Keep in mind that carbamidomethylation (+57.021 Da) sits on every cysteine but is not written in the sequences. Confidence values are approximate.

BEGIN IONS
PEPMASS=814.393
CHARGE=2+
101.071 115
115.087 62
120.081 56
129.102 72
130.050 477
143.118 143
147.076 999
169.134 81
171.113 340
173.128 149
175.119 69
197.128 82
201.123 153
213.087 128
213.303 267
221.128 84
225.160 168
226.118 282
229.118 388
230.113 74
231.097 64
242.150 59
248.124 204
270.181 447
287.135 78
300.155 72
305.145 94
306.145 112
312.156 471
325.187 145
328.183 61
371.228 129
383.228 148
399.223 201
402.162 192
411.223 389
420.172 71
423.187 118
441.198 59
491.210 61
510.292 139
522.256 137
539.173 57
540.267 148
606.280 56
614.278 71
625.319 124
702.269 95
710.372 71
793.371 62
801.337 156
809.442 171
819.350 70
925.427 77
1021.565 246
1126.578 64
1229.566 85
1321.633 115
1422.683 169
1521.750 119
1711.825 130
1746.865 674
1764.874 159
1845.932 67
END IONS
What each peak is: 147.076 [y1]; 130.050 [y1-NH3]; 312.156 [PVD internal]; 270.181 [b3]; 411.223 [PVDV internal]; 171.113 [b2]; 248.124 [y2]; 399.223 [b4]; 402.162 [y4-H2O]; 809.442 [b8]; 801.337 [y8-H2O]; 143.118 [a2]; 510.292 [PVDVV internal]; 371.228 [a4]; 625.319 [PVDVVD internal]; 101.071 [immonium Q]; 702.269 [y7-H2O]; 305.145 [y3]; 1229.566 [y12]; 287.135 [y3-H2O]; 230.113 [y2-H2O]; 710.372 [b7]; 420.172 [y4]; 819.350 [y8]; 231.097 [y2-NH3]; 491.210 [y5]; 441.198 [EPVD internal]
Leading candidate: GLVEPVDVVDNADGTQ (secure)
Theoretical neutral mass: 1626.7737 Da
Bonds covered: 10 of 15
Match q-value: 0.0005
Source protein: Filamin-A (FLNA, P21333)

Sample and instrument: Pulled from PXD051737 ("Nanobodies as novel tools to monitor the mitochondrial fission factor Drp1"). Material from Homo sapiens was analysed. Recorded for this sample: strain: U2OS; material: cell lysate pull-down (bound fraction); extract: nanotrap immunoprecipitation. The protease used was trypsin. The spectra were recorded on Q Exactive HF. Processing: isotope clusters collapsed and converted to charge 1; other peaks left as measured.